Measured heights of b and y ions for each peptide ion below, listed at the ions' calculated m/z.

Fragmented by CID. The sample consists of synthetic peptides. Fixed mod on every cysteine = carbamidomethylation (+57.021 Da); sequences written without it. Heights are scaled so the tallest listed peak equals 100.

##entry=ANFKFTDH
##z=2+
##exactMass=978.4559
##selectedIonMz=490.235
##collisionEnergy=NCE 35
Mass;int;Ion
156.077;31.0;y1
186.087;28.0;b2
231.129;5.0;b4++
271.104;13.0;y2
304.663;2.0;b5++
324.161;6.0;y5++
333.156;23.0;b3
355.187;6.0;b6++
372.151;22.0;y3
397.695;57.0;y6++
412.701;10.0;b7++
454.717;81.0;y7++
461.251;38.0;b4
519.220;100.0;y4
608.319;21.0;b5
647.315;60.0;y5
709.367;9.0;b6
794.383;64.0;y6
824.394;81.0;b7

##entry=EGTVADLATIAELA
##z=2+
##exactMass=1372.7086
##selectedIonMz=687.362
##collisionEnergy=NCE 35
Mass;int;Ion
203.139;11.8;y2
332.182;9.8;y3
387.187;9.8;b4
403.219;45.1;y4
458.225;9.8;b5
516.303;31.4;y5
573.251;19.6;b6
617.350;64.8;y6
757.373;58.9;b8
801.472;21.6;y8
858.420;25.5;b9
916.499;11.8;y9
971.504;80.4;b10
987.536;11.8;y10
1042.542;21.6;b11
1086.604;2.0;y11
1171.584;100.0;b12

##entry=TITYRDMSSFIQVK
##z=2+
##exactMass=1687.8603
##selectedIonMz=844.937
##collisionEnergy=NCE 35
Mass;int;Ion
246.181;2.5;y2
316.187;3.8;b3
374.240;12.5;y3
404.732;2.5;y7++
441.213;2.5;b7++
470.252;2.5;y8++
479.250;2.5;b4
484.729;2.5;b8++
487.324;15.0;y4
527.766;5.0;y9++
528.245;2.5;b9++
601.779;12.5;b10++
605.816;2.5;y10++
634.392;12.5;y5
635.351;16.2;b5
658.321;11.2;b11++
687.348;7.5;y11++
721.424;13.7;y6
722.350;12.5;b12++
737.872;12.5;y12++
750.378;31.2;b6
771.885;16.2;b13++
794.414;5.0;y13++
808.456;15.0;y7
881.419;17.5;b7
939.497;20.0;y8
968.451;25.0;b8
1054.524;21.3;y9
1055.483;33.7;b9
1202.551;85.0;b10
1210.625;3.8;y10
1315.635;100.0;b11
1373.688;2.5;y11
1443.694;71.2;b12
1474.736;5.0;y12
1542.762;46.2;b13

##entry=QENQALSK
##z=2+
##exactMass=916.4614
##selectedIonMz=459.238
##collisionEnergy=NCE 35
Mass;int;Ion
147.113;15.4;y1
234.145;100.0;y2
258.108;19.2;b2
330.687;13.5;y6++
347.229;42.3;y3
372.151;21.2;b3
395.209;7.7;y7++
418.266;90.4;y4
500.210;5.8;b4
546.325;17.3;y5
571.247;7.7;b5
660.367;44.2;y6
684.331;9.6;b6
771.363;5.8;b7
789.410;3.8;y7

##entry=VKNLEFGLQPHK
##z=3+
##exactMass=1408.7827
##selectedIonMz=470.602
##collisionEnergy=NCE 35
Mass;int;Ion
142.589;2.0;y2++
147.113;4.0;y1
191.116;13.0;y3++
228.171;2.0;b2
284.172;6.0;y2
311.687;5.0;y5++
340.198;14.0;y6++
342.214;9.0;b3
366.208;3.0;b6++
381.224;53.0;y3
394.719;4.0;b7++
413.732;62.0;y7++
451.261;100.0;b8++
455.298;10.0;b4
478.253;2.0;y8++
509.283;12.0;y4
515.290;3.0;b9++
534.795;40.0;y9++
563.816;2.0;b10++
584.340;24.0;b5
591.817;7.0;y10++
622.367;12.0;y5
632.346;18.0;b11++
655.864;25.0;y11++
679.389;19.0;y6
731.409;7.0;b6
788.430;30.0;b7
826.457;8.0;y7
901.514;7.0;b8
955.500;1.0;y8
1029.573;3.0;b9

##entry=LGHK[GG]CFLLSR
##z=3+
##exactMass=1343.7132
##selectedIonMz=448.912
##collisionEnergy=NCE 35
Mass;int;Ion
171.113;2.0;b2
175.119;4.0;y1
244.663;20.0;y4++
262.151;23.0;y2
275.658;4.0;b4++
308.172;12.0;b3
318.197;51.0;y5++
355.674;26.0;b5++
375.235;100.0;y3
398.213;9.0;y6++
429.208;87.0;b6++
485.750;58.0;b7++
488.319;45.0;y4
519.282;31.0;y7++
542.292;21.0;b8++
550.310;8.0;b4
585.808;2.0;b9++
587.811;9.0;y8++
616.322;44.0;y9++
635.388;19.0;y5
710.340;5.0;b5
795.418;3.0;y6
857.409;4.0;b6

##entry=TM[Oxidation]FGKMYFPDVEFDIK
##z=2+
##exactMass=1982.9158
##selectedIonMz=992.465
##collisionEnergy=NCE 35
Mass;int;Ion
375.224;4.2;y3
522.292;12.5;y4
581.275;8.3;b5
617.767;8.3;b10++
651.335;12.5;y5
702.331;4.2;y11++
712.316;16.7;b6
731.823;8.3;b12++
750.403;33.3;y6
766.379;8.3;y12++
794.889;8.3;y13++
868.424;29.2;y14++
875.379;29.2;b7
919.412;8.3;b15++
941.941;4.2;y15++
962.483;100.0;y8
1022.447;45.8;b8
1109.551;45.8;y9
1119.500;4.2;b9
1234.527;20.8;b10
1272.615;41.7;y10
1333.596;12.5;b11
1403.655;41.7;y11
1462.638;8.3;b12
1724.734;16.7;b14

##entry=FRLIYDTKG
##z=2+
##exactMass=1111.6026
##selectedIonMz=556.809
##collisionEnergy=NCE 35
Mass;int;Ion
204.134;3.0;y2
304.177;3.0;b2
305.182;35.0;y3
347.208;1.0;b5++
417.261;2.0;b3
420.209;3.0;y4
455.245;3.0;b7++
483.274;3.0;y8++
519.293;5.0;b8++
530.345;21.0;b4
583.272;7.0;y5
693.408;14.0;b5
696.356;18.0;y6
808.435;100.0;b6
809.440;41.0;y7
909.483;35.0;b7

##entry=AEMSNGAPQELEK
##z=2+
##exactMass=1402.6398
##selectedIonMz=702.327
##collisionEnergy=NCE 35
Mass;int;Ion
201.087;1.0;b2
276.155;3.0;y2
332.127;3.0;b3
389.239;5.0;y3
419.159;3.0;b4
518.282;6.0;y4
533.202;5.0;b5
536.767;2.0;y10++
590.224;3.0;b6
602.287;31.0;y11++
646.341;2.0;y5
661.261;18.0;b7
666.809;1.0;y12++
743.393;100.0;y6
814.430;14.0;y7
871.452;28.0;y8
886.372;2.0;b9
985.495;13.0;y9
1015.415;4.0;b10
1072.527;17.0;y10
1128.499;5.0;b11
1203.567;4.0;y11
1257.542;7.0;b12

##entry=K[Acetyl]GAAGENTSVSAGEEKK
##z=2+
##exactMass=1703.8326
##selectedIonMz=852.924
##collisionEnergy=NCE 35
Mass;int;Ion
275.208;9.0;y2
299.171;34.0;b3
370.208;10.0;b4
386.185;8.0;b8++
404.250;10.0;y3
427.230;4.0;b5
467.746;2.0;y9++
479.235;2.0;b10++
522.751;1.0;b11++
533.293;4.0;y4
556.273;11.0;b6
558.270;1.0;b12++
590.314;33.0;y5
639.812;2.0;y12++
651.302;2.0;b14++
661.352;23.0;y6
668.323;5.0;y13++
670.315;7.0;b7
703.842;17.0;y14++
739.360;32.0;y15++
748.384;100.0;y7
767.871;19.0;y16++
771.363;10.0;b8
779.871;4.0;b16++
847.452;2.0;y8
858.395;1.0;b9
934.484;38.0;y9
957.464;10.0;b10
1035.532;35.0;y10
1044.496;6.0;b11
1115.533;7.0;b12
1149.575;60.0;y11
1172.554;2.0;b13
1278.617;19.0;y12
1301.597;10.0;b14
1335.639;77.0;y13
1406.676;28.0;y14
1430.639;13.0;b15
1477.713;7.0;y15
1534.734;3.0;y16
1558.734;4.0;b16